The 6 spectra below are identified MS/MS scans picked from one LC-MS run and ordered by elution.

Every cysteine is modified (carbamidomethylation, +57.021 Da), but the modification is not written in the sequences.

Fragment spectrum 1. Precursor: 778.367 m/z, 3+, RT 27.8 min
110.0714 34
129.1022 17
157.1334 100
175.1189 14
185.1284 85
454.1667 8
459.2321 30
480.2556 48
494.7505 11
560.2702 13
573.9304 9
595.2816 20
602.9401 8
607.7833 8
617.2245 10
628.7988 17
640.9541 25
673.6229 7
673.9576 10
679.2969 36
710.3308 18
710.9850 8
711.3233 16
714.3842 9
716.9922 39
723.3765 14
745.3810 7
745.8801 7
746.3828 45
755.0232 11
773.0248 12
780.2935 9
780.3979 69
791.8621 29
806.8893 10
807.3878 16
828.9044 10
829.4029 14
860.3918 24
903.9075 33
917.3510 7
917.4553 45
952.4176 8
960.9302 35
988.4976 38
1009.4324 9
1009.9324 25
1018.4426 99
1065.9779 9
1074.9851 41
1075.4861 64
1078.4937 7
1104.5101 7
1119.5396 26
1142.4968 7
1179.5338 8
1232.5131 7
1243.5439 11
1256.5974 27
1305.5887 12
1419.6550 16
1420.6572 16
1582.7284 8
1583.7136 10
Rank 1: ALLN[Deamidated]NSHYYHMAHGKDFASR
Probability: 95%
Not ruled out: nothing close
Mods: deamidation on N4
Matched intensity: 77%
Backbone bonds with an ion: 16 of 19
Protein: Dihydrolipoyl dehydrogenase, mitochondrial (DLD, P09622)
Position in protein: 90-109
Ion assignments: a2 = 157.1334, y17^2+ = 1018.4426, b2 = 185.1284, y7 = 780.3979, y18^2+ isotope = 1075.4861, y4 = 480.2556, y8 = 917.4553, y18^2+ = 1074.9851, y18^3+ = 716.9922, y9 = 988.4976, y17^3+ = 679.2969, y16^2+ = 960.9302, immonium H = 110.0714, y15^2+ = 903.9075, y8^2+ = 459.2321, y13^2+ = 791.8621, y11 = 1256.5974, y10 = 1119.5396, y17-NH3^2+ = 1009.9324, y14^2+ = 860.3918, y5 = 595.2816, y12^2+ = 710.3308, y11^2+ = 628.7988, y12 isotope = 1420.6572, y12 = 1419.6550, y1 = 175.1189, y6 = 723.3765, y10^2+ = 560.2702, y9^2+ = 494.7505, y17-H2O^2+ = 1009.4324, y18-H2O^2+ = 1065.9779, y16-NH3^2+ = 952.4176, int. N[Deamidated]NSH = 454.1667, b10^2+ = 607.7833, y13 = 1582.7284

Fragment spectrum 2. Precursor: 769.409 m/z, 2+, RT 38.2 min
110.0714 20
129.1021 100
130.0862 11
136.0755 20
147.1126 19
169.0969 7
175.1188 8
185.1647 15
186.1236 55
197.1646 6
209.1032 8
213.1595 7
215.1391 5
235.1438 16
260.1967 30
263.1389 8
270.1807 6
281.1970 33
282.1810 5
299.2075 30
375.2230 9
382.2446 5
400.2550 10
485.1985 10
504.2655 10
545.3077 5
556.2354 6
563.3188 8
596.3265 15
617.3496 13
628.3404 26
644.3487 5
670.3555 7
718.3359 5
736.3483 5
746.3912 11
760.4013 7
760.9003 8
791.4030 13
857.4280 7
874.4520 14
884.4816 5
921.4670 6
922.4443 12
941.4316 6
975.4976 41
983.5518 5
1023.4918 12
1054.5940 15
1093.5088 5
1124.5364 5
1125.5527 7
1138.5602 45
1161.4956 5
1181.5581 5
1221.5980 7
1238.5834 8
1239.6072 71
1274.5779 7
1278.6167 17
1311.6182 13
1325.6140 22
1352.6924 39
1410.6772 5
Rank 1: GKLTYTQQ[Deamidated]LEDLK
Probability: 98%
Not ruled out: nothing close
Mods: deamidation on Q8
Matched intensity: 67%
Backbone bonds with an ion: 11 of 12
Protein: Myosin-7 (MYH7, P12883)
Position in protein: 1304-1316
Ion assignments: y1-H2O = 129.1021, y10 = 1239.6072, b2 = 186.1236, y9 = 1138.5602, y8 = 975.4976, y11 = 1352.6924, b3-H2O = 281.1970, y2 = 260.1967, b3 = 299.2075, immonium Y = 136.0755, y1 = 147.1126, b11 = 1278.6167, y7 = 874.4520, y5 = 617.3496, y1-NH3 = 130.0862, y6 = 746.3912, b4 = 400.2550, y4 = 504.2655, y3 = 375.2230, b5 = 563.3188, precursor-NH3^2+ = 760.9003, y10-H2O = 1221.5980, b2-NH3 = 169.0969, precursor-H2O^2+ = 760.4013, y7-NH3 = 857.4280, b8 = 921.4670, b5-H2O = 545.3077, b4-H2O = 382.2446, int. LT = 215.1391, b3-NH3 = 282.1810

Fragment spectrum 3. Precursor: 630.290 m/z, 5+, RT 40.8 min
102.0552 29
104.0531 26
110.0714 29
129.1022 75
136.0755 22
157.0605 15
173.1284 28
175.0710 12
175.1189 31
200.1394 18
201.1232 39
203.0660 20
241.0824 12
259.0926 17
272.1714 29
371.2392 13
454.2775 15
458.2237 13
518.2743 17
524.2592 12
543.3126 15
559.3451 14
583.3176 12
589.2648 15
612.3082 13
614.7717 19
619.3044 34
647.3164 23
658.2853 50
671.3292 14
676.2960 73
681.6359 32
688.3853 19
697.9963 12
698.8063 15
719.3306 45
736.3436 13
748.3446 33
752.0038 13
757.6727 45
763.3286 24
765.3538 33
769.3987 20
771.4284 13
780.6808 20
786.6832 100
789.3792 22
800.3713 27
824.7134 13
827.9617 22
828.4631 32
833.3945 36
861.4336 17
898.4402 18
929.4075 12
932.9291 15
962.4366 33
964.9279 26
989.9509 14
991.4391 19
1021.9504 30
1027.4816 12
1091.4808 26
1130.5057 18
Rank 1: AKEEMSLSDLNSQDRVDHEEWEM[Oxidation]VPR picked at isotope +1
Probability: 99%
Not ruled out: nothing close
Mods: oxidation on M23
Matched intensity: 65%
Backbone bonds with an ion: 18 of 25
Protein: Starch-binding domain-containing protein 1 (STBD1, O95210)
Position in protein: 183-208
Ion assignments: y19^3+ = 786.6832, b6 = 676.2960, b6-H2O = 658.2853, y17^3+ = 719.3306, y18^3+ = 757.6727, int. SL = 201.1232, y6 = 833.3945, y7 = 962.4366, y16^3+ = 681.6359, y1 = 175.1189, y16^2+ = 1021.9504, immonium E = 102.0552, y2 = 272.1714, immonium H = 110.0714, int. SL-CO = 173.1284, y8 = 1091.4808, immonium M = 104.0531, y15^2+ = 964.9279, y5 = 647.3164, b7 = 789.3792, int. SD = 203.0660, y6-CH4SO = 769.3987, b9 = 991.4391, y9^2+ = 614.7717, y7-CH4SO = 898.4402, b2 = 200.1394, int. EE = 259.0926, y4 = 518.2743, b5 = 589.2648, y4-CH4SO = 454.2775, y15-CH4SO^2+ = 932.9291, y16-CH4SO^2+ = 989.9509, y3 = 371.2392, b4 = 458.2237, y8-CH4SO = 1027.4816, int. EE-H2O = 241.0824, int. SD-CO = 175.0710, y5-CH4SO = 583.3176

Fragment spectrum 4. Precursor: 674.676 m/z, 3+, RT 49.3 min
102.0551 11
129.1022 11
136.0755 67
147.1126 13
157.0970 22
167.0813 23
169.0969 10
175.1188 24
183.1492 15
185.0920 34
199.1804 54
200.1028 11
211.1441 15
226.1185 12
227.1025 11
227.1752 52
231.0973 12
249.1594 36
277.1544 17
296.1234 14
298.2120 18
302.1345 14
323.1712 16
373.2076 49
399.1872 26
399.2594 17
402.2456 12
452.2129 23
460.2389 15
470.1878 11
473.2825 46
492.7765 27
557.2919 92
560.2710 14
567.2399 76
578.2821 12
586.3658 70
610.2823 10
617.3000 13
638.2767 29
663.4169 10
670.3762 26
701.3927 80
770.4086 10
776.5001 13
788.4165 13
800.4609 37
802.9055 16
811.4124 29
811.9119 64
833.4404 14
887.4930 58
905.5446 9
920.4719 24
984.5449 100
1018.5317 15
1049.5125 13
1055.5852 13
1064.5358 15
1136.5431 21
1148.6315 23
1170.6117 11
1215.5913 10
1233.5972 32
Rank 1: LYTEAPLPSESYLPSPEK picked at isotope +1
Probability: 99%
Not ruled out: nothing close
Mods: none
Matched intensity: 32%
Backbone bonds with an ion: 12 of 17
Protein: Inactive phospholipase C-like protein 1 (PLCL1, Q15111)
Position in protein: 515-532
Ion assignments: y5 = 557.2919, immonium Y = 136.0755, y3 = 373.2076, a2 = 249.1594, y11 = 1233.5972, y6 = 670.3762, int. TEAP = 399.1872, y8 = 920.4719, y10 = 1136.5431, b2 = 277.1544, y4 = 460.2389, int. TEA = 302.1345, y7 = 833.4404, b5-H2O = 560.2710, y1 = 147.1126, y9 = 1049.5125, y11^2+ = 617.3000, b7 = 788.4165, b5 = 578.2821, immonium E = 102.0551, y1-H2O = 129.1022, y11-H2O = 1215.5913, b7-H2O = 770.4086

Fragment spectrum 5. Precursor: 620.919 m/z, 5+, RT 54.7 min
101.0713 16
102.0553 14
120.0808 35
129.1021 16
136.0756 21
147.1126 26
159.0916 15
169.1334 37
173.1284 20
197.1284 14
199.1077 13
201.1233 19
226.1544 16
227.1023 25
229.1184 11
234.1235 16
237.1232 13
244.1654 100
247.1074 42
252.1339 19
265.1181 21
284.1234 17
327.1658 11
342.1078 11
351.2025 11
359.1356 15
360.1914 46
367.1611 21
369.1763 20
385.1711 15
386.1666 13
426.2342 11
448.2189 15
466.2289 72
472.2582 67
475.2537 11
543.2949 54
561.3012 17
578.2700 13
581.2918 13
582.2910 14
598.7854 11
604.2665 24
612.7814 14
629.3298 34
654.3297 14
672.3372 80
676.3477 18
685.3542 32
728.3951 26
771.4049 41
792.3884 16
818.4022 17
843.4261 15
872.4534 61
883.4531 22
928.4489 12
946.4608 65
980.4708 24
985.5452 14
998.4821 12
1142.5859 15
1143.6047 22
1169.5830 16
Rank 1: YTLPPGVDPTQVSSSLSPEGTLTVEAPMPK picked at isotope +2
Probability: 99%
Not ruled out: nothing close
Mods: none
Matched intensity: 70%
Backbone bonds with an ion: 16 of 29
Protein: Heat shock protein beta-1 (HSPB1, P04792)
Position in protein: 142-171
Ion assignments: y2 = 244.1654, y6 = 672.3372, int. PPGVD = 466.2289, y4 = 472.2582, y8 = 872.4534, y5 = 543.2949, b3-H2O = 360.1914, b2-H2O = 247.1074, y7 = 771.4049, b6 = 629.3298, y13^2+ = 685.3542, y1 = 147.1126, b7 = 728.3951, int. PE = 227.1023, y11 = 1143.6047, immonium Y = 136.0756, b2 = 265.1181, int. PGVD = 369.1763, int. SL-CO = 173.1284, int. PPG = 252.1339, int. SL = 201.1233, y13-H2O^2+ = 676.3477, int. PEG = 284.1234, b11 = 1169.5830, y2-H2O = 226.1544, y1-H2O = 129.1021, immonium Q = 101.0713, int. PEGT = 385.1711, b8 = 843.4261, y6-H2O = 654.3297, immonium E = 102.0553, y9 = 985.5452, a2 = 237.1232, int. PT = 199.1077, int. PPGV = 351.2025, int. VE = 229.1184, int. PTQ = 327.1658, int. PTQV = 426.2342, b4 = 475.2537

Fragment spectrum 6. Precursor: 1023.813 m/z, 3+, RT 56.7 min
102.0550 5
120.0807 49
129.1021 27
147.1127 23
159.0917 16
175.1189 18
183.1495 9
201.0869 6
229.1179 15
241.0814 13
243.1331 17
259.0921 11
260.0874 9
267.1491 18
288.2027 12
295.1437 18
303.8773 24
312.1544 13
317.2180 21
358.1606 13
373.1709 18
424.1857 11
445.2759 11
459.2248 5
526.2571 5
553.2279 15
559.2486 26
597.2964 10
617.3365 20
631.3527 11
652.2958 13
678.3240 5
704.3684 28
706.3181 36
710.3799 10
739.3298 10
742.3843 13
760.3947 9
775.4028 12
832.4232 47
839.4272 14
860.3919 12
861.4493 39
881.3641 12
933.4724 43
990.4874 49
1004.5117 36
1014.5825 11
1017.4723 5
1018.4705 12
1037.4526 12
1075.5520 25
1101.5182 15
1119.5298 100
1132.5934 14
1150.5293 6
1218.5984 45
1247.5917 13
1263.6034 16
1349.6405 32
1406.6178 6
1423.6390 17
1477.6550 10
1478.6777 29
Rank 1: DSGLWFPVDP[Oxidation]GADASLCGMAATGASGTNAVR picked at isotope +2
Probability: 90%
Not ruled out: nothing close
Mods: oxidation on P10
Matched intensity: 38%
Backbone bonds with an ion: 15 of 30
Protein: Probable D-lactate dehydrogenase, mitochondrial (LDHD, Q86WU2)
Position in protein: 149-179
Ion assignments: immonium F = 120.0807, y9 = 832.4232, y10 = 933.4724, y11 = 1004.5117, b6 = 706.3181, y7 = 704.3684, b5 = 559.2486, y12 = 1075.5520, y6 = 617.3365, b4 = 373.1709, y1 = 175.1189, y15 = 1423.6390, immonium W = 159.0917, y14 = 1263.6034, int. PVD = 312.1544, b9 isotope = 1018.4705, y8 = 775.4028, b3 = 260.0874, y15-NH3 = 1406.6178, a6 = 678.3240, int. FPVD = 459.2248, b9 = 1017.4723

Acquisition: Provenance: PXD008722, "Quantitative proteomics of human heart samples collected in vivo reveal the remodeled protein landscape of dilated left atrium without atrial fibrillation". organism=Homo sapiens. Sample conditions: material: right atrium biopsy; clinical group: mitral valve regurgitation; fraction: 1. Protease used: trypsin. Fragment spectra were generated by HCD and measured on Q Exactive.